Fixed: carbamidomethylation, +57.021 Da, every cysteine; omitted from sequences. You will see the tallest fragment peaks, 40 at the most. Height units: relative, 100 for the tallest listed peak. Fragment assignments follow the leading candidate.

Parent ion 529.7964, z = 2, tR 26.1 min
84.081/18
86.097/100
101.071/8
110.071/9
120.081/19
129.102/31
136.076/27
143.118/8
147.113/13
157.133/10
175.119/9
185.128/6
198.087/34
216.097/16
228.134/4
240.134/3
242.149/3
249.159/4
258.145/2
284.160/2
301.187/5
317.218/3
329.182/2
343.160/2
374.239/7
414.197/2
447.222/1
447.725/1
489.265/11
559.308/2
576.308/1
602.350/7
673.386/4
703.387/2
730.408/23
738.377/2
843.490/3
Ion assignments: 84.081: Imm-K-17, 86.097: Imm-L/I, 129.102: y(1)-18, 147.113: y(1), 157.133: AL-28 internal, 185.128: AL internal, 198.087: b(3)-18, 216.097: b(3), 228.134: GVA internal, 242.149: ALG internal, 301.187: a(4), 317.218: y(3), 329.182: b(4), 343.160: N[Deamidated]GVA internal, 374.239: y(4), 489.265: y(5), 602.350: y(6), 673.386: y(7), 730.408: y(8), 843.490: y(9)
Candidates:
1. GSALGALN[Deamidated]GVAK (99%)
Modifications: deamidation on N8
Molecular formula: C45H79N13O16
Calculated mass: 1057.5768 Da
Precursor error: +1.4 ppm
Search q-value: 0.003
Neutral mass: 1057.578 Da

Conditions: Proteins were digested with trypsin. Spectrometer: Q Exactive HF.